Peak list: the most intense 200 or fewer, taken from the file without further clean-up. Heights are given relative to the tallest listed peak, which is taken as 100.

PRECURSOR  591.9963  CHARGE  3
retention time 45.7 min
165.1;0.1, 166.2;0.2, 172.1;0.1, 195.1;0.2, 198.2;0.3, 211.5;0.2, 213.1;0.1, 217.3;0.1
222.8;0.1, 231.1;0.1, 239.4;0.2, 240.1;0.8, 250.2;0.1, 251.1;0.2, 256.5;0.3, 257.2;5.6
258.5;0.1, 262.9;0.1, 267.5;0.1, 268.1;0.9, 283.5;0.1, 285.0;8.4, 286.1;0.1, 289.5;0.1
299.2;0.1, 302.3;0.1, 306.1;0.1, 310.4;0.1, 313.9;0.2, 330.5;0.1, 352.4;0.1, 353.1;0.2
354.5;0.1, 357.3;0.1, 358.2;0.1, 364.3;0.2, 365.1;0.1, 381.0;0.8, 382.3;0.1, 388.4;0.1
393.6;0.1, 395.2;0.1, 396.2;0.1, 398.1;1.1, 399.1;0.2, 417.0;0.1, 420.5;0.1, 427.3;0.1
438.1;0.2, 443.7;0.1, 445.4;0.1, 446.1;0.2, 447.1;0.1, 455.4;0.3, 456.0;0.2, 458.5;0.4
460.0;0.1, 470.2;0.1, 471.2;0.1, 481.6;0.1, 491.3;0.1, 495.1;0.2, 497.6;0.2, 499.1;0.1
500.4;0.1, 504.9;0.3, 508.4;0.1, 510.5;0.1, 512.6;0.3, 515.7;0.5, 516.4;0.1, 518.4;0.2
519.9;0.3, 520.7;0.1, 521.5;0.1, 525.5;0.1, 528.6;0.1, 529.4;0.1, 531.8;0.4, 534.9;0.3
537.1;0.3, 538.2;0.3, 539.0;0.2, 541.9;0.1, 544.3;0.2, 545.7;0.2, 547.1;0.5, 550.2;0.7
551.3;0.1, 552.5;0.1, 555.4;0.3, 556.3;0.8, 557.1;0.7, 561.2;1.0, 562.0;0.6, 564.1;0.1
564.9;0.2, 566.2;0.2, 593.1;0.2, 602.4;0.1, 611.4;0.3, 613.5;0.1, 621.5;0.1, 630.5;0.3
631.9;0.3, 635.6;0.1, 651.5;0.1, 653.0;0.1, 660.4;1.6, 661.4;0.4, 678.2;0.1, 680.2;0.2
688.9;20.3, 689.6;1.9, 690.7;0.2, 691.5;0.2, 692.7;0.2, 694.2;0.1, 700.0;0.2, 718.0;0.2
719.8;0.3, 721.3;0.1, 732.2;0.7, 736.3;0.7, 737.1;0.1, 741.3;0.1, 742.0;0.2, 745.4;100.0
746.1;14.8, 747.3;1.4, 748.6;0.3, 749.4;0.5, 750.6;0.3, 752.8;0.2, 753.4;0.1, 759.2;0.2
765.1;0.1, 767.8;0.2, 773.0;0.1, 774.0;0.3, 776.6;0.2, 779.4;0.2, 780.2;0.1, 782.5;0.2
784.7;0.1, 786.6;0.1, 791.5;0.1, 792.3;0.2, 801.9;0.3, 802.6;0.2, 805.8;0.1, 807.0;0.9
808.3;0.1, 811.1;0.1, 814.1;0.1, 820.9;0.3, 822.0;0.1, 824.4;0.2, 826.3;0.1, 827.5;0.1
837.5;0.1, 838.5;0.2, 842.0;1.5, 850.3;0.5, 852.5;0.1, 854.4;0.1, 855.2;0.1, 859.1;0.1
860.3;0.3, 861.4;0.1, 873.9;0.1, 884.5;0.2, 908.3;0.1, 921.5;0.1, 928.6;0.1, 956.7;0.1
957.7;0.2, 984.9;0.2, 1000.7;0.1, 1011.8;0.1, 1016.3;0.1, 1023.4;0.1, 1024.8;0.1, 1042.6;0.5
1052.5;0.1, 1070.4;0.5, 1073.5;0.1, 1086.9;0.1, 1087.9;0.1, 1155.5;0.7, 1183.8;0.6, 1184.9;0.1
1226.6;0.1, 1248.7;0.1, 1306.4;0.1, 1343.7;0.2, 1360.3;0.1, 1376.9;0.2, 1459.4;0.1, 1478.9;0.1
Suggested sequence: [Carbamidomethyl]-NILGGTVFREPIIC[Carbamidomethyl]K 35%
Neutral mass: 1772.967 Da
Matched peaks: a(2) (257.2), b(2) (285.0), y(12)^2 (688.9), y(13)^2 (745.4)

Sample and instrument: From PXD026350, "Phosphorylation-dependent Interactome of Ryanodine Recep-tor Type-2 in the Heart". The sample is from Mus musculus. Sample conditions: material: heart ventricle lysate. Enzyme: trypsin. MS instrument: LTQ Orbitrap Discovery | fragmentation: CID. Expect fragment mass errors of up to 0.5 m/z.